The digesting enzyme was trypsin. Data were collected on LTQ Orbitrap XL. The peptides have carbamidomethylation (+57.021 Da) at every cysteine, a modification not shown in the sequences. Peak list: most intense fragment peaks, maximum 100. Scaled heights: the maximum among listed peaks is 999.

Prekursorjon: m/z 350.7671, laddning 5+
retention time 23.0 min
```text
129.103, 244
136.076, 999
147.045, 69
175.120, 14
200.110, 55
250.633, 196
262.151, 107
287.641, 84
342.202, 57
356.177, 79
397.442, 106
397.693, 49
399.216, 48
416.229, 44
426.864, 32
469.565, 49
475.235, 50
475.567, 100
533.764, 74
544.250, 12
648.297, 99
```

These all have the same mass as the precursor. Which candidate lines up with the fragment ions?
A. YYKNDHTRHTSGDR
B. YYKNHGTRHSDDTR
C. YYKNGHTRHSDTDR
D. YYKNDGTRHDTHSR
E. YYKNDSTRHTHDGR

D. Count the b and y ions that match: 5 for A, 3 for B, 3 for C, 9 for D and 5 for E.

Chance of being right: 99%
Marked peaks: 136.08 -> Y immonium; 175.12 -> y1; 200.11 -> y3++; 250.63 -> y4++; 262.15 -> y2; 356.18 -> y9+++; 399.22 -> y3; 475.24 -> y12+++; 533.76 -> y9++; 648.30 -> y11++